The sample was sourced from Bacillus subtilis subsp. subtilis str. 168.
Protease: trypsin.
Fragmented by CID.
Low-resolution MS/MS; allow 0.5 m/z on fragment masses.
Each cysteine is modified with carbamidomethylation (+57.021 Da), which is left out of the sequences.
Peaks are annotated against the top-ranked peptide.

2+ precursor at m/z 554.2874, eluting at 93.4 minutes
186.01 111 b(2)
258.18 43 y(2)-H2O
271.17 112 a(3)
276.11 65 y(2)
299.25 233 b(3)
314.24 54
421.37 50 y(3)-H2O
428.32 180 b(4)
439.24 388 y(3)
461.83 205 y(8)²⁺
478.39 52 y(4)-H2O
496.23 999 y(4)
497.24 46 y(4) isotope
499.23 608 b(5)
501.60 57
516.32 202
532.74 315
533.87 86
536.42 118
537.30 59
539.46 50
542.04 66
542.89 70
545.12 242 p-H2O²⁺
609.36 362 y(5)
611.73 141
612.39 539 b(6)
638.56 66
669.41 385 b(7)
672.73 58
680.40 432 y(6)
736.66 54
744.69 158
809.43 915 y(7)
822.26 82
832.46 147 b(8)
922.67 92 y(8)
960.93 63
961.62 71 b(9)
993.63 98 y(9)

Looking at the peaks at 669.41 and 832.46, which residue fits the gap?
The gap equals 163.05 and corresponds to tyrosine (Y), which has a residue mass of 163.06.

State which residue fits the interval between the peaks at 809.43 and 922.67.
Delta = 113.24; match: leucine or isoleucine (L/I) (residue mass 113.08).

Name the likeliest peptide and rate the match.
1. [Carbamyl]-AAIEALGYEK, fairly confident, 90%

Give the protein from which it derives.
Arginine--tRNA ligase (argS, P46906), residues 352 to 361.